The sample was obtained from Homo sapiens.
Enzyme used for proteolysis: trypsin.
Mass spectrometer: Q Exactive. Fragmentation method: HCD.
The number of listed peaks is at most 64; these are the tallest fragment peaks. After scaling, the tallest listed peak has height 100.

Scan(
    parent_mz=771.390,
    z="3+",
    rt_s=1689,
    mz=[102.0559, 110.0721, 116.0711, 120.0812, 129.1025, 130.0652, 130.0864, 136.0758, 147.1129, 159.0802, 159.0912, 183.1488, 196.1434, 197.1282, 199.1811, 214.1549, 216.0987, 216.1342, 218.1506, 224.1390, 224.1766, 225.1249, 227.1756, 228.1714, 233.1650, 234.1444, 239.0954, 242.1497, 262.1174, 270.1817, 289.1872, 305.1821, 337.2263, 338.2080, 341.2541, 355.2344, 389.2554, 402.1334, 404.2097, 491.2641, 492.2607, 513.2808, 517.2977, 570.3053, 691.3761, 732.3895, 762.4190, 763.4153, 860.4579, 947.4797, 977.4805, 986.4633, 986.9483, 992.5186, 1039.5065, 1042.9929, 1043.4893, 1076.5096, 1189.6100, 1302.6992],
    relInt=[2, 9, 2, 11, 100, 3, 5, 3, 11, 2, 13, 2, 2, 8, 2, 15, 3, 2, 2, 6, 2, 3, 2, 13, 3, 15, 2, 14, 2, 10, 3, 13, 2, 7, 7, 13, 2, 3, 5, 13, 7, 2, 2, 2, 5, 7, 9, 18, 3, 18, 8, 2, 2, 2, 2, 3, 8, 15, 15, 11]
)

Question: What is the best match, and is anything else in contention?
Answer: VKLFTAHNNM[+15.9949]TNYATVWASK (0.99)

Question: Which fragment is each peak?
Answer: 129.1025 y(1)-H2O+, 234.1444 y(2)+, 159.0912 immonium W, 305.1821 y(3)+, 228.1714 b(2)+, 491.2641 y(4)+, 120.0812 immonium F, 147.1129 y(1)+, 110.0721 immonium H, 762.4190 y(7)+, 341.2541 b(3)+, 130.0864 y(1)-NH3+, 691.3761 y(6)+, 136.0758 immonium Y, 1042.9929 y(18)++, 986.4633 y(17)++, 1039.5065 y(9)+, 216.1342 y(2)-H2O+, 513.2808 b(9)++, 389.2554 int(KLF)

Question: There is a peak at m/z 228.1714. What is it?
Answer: At m/z 228.1714 the ion is b(2)+, which denotes the first 2 residues (VK), charge 1+.

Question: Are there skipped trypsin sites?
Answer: Number missed: 1, directly after K2.

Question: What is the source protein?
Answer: ATP-dependent RNA helicase A (DHX9, Q08211), residues 736 to 755.